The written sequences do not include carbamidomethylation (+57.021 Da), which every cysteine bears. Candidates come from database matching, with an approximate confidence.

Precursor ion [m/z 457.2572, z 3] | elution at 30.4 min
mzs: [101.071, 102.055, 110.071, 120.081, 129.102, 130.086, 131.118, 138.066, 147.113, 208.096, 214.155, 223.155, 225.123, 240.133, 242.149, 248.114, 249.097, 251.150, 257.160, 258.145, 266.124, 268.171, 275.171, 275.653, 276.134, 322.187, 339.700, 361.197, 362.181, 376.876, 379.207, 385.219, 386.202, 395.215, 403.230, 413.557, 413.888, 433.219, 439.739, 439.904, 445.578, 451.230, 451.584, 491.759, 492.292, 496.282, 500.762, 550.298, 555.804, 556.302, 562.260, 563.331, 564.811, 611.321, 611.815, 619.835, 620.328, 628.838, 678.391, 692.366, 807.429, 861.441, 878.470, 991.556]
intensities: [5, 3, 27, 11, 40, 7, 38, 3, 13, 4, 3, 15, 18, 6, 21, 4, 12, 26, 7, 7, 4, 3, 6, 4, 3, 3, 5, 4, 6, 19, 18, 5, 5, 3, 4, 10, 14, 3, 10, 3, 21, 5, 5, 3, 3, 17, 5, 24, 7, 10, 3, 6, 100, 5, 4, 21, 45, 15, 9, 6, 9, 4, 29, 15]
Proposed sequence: LQHLAEKFQQK (confident, 99%)
Formula: C62H100N18O17; Theoretical neutral mass: 1368.7514 Da; Precursor mass error: -1.2 ppm; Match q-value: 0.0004; Protein match: Alpha-actinin-3 (Actn3, O88990); Taxon: Mus musculus; Precursor neutral mass: 1368.750 Da
Peak identities: 101.071 Q immonium, 102.055 E immonium, 110.071 H immonium, 120.081 F immonium, 129.102 y1-H2O, 130.086 y1-NH3, 147.113 y1, 214.155 a2, 223.155 int. HL-CO, 225.123 b2-NH3, 242.149 b2, 251.150 int. HL, 257.160 y2-H2O, 258.145 y2-NH3, 266.124 int. QH, 275.171 y2, 275.653 y4++, 276.134 int. FQ, 322.187 int. HLA, 339.700 y5++, 361.197 b3-H2O, 362.181 b3-NH3, 376.876 y9+++, 379.207 b3, 385.219 y3-H2O, 386.202 y3-NH3, 395.215 y6-H2O++, 403.230 y3, 439.739 y7++, 451.230 int. HLAE, 451.584 prec-NH3+++, 492.292 b4, 496.282 y8++, 550.298 y4, 555.804 y9-H2O++, 556.302 y9-NH3++, 563.331 b5, 564.811 y9++, 619.835 y10-H2O++, 620.328 y10-NH3++, 628.838 y10++, 678.391 y5, 692.366 b6, 807.429 y6, 861.441 y7-NH3, 878.470 y7, 991.556 y8

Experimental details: Sample: Mus musculus. Conditions of this sample: extract: anion exchange (Resource Q) protein complex fraction, SDS-PAGE lane in-gel digest. The proteins underwent trypsin digestion. Acquired on Q Exactive with HCD.